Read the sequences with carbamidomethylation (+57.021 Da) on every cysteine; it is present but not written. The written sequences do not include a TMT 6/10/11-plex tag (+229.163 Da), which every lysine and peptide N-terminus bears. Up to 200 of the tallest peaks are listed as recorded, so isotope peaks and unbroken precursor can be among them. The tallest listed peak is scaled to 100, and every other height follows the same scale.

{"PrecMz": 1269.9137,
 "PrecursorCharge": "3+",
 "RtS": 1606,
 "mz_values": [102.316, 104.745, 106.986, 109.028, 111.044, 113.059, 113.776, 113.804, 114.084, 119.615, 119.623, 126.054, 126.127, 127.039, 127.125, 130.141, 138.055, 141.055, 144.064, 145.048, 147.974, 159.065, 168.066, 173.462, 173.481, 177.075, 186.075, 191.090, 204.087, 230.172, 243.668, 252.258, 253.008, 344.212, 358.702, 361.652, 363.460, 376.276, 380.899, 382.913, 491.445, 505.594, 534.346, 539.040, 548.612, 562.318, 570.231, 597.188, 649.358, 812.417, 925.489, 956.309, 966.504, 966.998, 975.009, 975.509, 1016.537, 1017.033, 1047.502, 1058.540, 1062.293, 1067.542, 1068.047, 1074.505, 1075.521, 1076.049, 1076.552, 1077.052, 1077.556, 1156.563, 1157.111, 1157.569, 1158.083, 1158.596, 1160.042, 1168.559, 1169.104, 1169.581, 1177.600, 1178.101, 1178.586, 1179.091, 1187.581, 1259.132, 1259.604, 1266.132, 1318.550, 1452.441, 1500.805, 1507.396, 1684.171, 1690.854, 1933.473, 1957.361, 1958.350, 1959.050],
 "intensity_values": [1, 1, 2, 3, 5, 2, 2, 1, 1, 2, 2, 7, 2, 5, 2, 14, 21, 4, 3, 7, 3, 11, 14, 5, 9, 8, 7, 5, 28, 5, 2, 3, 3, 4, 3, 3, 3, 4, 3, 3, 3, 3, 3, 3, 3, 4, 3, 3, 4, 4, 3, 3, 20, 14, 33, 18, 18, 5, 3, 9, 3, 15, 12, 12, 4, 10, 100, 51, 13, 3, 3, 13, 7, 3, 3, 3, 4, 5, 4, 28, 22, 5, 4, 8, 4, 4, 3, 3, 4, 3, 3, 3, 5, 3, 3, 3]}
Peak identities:
376.276,y(1)+ +K
534.346,y(3)+ +GT
344.212,b(1)+ +N
562.318,b(3)+ +AF
649.358,b(4)+ +S
812.417,b(5)+ +Y
1074.505,b(7)+ +FD
1187.581,b(8)+ +L
1169.581,b(8)-H2O+
138.055,ox HexNAc fragment
144.064,ox HexNAc fragment
168.066,ox HexNAc-2H2O
186.075,ox HexNAc-H2O
204.087,ox HexNAc
975.009,Y0++
1076.552,Y1++
1178.101,Y2++
1259.132,Y3++
230.172,intact tag
126.127,reporter ion
127.125,reporter ion
130.141,reporter ion
975.509,Y0++ M+1
1077.052,Y1++ M+1
1077.556,Y1++ M+2
Shortlist:
1. NAFSYFDLNNGTK carrying about 1858 Da of N-glycan of unsettled composition, taking the precursor as the M+1 isotope peak, strong
Neutral mass: 3806.719 Da

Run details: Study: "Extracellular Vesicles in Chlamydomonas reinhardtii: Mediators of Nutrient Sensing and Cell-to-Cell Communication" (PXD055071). The sample was sourced from Chlamydomonas reinhardtii. Sample details: material: extracellular vesicles from culture medium. Protein cleavage by trypsin. Instrument used: Orbitrap Fusion. Fragmentation used: HCD.